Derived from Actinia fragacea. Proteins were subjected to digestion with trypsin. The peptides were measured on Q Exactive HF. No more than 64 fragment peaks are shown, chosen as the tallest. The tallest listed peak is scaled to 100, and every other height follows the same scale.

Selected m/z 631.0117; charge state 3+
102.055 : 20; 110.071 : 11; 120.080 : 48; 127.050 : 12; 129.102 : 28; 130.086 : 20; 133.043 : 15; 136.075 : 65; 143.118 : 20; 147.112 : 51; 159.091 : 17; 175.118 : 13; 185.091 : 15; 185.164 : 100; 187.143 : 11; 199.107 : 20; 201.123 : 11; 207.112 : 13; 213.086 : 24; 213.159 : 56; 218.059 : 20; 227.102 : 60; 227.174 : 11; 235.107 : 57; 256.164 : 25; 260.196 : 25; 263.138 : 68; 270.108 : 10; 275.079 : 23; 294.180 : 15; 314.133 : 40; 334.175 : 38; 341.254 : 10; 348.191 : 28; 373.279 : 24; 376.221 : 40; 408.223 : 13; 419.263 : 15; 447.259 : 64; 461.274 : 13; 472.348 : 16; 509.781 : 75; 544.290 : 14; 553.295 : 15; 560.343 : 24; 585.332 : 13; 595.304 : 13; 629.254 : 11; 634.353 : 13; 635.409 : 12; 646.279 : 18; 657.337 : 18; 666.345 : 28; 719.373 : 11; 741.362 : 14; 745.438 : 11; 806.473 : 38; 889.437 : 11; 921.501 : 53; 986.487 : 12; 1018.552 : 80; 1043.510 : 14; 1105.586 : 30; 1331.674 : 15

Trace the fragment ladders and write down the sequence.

The precursor sits at m/z 631.0117 with charge 3+, so the neutral mass is 1890.013 Da.

y ladder (C-terminus first), start = water + proton (19.018):
y1 147.112: +128.094 = K
y2 260.196: +113.084 = L/I
y3 373.279: +113.083 = L/I
y4 472.348: +99.069 = V
y5 635.409: +163.061 = Y
y7 806.473: +171.064 = maybe G + N; order not shown
y8 921.501: +115.028 = D
y9 1018.552: +97.051 = P
y10 1105.586: +87.034 = S
y12 1331.674: +226.088 = maybe E + P; order not shown
Step from the final y ion to the whole peptide (MH+): 559.35 = a stretch of undetermined residues

b ladder, starting at 1.007 for a proton, read from the N-terminus:
b2 213.159: +212.152 = maybe L/I + V; order not shown
b3 376.221: +163.062 = Y
b4 447.259: +71.038 = A
b5 560.343: +113.084 = L/I

These singly charged ions give only part of the sequence: (212.152 Da)YAL(226.088 Da)SPD(171.064 Da)YVLLK. L stands for leucine or isoleucine, which have the same mass.

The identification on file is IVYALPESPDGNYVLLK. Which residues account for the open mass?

212.152 Da is IV, whose residues add up to 212.152.
226.088 Da is PE, whose residues add up to 226.095.
171.064 Da is GN, whose residues add up to 171.064.
Whole peptide: calculated 1890.014 Da, measured 1890.013.

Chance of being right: 0.99
Fragment matches:
- immonium E, 102.055
- y1-H2O, 129.102
- y1-NH3, 130.086
- immonium Y, 136.075
- y1, 147.112
- internal-SP, 185.091
- a2, 185.164
- y3^2, 187.143
- internal-PE-CO, 199.107
- internal-YA-CO, 207.112
- internal-PD, 213.086
- b2, 213.159
- internal-PE, 227.102
- internal-LL, 227.174
- internal-YA, 235.107
- y2, 260.196
- internal-VY, 263.138
- internal-PDG, 270.108
- internal-PES, 314.133
- internal-VYA, 334.175
- internal-YAL, 348.191
- y3, 373.279
- b3, 376.221
- a4, 419.263
- b4, 447.259
- y4, 472.348
- y9^2, 509.781
- y10-H2O^2, 544.290
- y10^2, 553.295
- b5, 560.343
- y5, 635.409
- internal-PDGNYV, 646.279
- y12-H2O^2, 657.337
- y12^2, 666.345
- y7, 806.473
- y8, 921.501
- y9, 1018.552
- y10, 1105.586
- y12, 1331.674